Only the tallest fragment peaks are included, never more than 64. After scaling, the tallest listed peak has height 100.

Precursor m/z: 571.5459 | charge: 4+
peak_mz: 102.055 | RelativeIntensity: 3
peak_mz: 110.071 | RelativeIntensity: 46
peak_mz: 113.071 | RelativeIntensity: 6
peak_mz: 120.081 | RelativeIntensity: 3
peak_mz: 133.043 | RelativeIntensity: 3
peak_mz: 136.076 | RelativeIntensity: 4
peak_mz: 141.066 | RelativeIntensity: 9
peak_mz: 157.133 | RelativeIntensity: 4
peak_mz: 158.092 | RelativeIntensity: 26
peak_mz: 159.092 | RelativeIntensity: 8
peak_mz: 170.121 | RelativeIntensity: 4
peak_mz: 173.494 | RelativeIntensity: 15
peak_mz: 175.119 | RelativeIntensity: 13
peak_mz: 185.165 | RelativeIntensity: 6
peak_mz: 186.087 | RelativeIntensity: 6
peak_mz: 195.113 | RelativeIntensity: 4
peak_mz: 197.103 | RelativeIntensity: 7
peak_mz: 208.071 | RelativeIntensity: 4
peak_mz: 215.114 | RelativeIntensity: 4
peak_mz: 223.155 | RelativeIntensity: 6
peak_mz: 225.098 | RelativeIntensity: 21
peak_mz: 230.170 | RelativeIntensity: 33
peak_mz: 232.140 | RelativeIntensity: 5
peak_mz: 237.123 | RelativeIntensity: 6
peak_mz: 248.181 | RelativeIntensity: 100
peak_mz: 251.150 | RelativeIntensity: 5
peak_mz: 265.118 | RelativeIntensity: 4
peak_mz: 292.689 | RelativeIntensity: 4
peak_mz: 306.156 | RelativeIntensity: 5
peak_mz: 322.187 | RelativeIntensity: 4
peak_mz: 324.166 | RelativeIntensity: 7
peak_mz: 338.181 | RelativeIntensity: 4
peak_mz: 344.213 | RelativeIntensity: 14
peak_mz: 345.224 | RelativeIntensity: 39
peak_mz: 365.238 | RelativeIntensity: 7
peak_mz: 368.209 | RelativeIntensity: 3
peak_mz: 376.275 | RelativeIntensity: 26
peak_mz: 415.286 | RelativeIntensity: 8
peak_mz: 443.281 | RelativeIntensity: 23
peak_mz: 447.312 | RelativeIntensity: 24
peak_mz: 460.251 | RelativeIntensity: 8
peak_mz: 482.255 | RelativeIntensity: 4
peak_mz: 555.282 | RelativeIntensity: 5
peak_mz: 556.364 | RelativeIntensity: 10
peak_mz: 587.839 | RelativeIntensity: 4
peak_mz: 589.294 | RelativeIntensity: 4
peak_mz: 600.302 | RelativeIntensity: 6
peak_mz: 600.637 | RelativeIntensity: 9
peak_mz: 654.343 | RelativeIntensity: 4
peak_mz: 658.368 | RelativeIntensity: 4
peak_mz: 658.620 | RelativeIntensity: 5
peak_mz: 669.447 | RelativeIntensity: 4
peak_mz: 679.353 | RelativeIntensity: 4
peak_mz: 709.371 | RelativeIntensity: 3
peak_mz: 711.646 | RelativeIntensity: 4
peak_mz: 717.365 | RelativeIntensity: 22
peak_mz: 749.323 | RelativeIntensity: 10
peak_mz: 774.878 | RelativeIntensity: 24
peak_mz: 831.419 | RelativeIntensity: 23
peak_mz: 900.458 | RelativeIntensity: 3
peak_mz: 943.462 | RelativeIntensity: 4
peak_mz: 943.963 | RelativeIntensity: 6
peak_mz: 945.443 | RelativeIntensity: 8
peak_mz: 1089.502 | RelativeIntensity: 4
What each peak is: {"175.119": "y1 +R", "232.140": "y2 +G", "345.224": "y3 +I", "460.251": "y4 +D", "589.294": "y5 +E", "749.323": "y6 +C[Carbamidomethyl]", "945.443": "y8 +PV", "344.213": "b1 +[TMT6plex]-N", "158.092": "y1-NH3", "215.114": "y2-NH3", "306.156": "internal VSH-H2O", "324.166": "internal VSH", "338.181": "internal SHL", "102.055": "imm E", "110.071": "imm H", "133.043": "imm C(cam)", "230.170": "intact tag"}
Match: [TMT6plex]-NALVSHLDGTTPVC[Carbamidomethyl]EDIGR
Match probability: 0.90
Not ruled out: -
Chemical formula: C93[13C]4H160N27[15N]O33S
Monoisotopic mass: 2282.1528 Da
Precursor error: +0.7 ppm
Matched intensity: 33%
From protein: Cytochrome b-c1 complex subunit 1, mitochondrial (UQCRC1, A0A4X1T0P2)
Position in protein: 451-469
Protein's organism: Sus scrofa
Observed mass: 2282.154 Da
Order not fixed by the main ion series: A2-T11, P12-V13

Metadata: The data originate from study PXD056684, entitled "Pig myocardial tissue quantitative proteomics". This sample is of Sus scrofa domesticus origin. The sample: strain: Large White; material: myocardial tissue. Digestion enzyme: trypsin. Instrument: Orbitrap Fusion; fragmentation: HCD.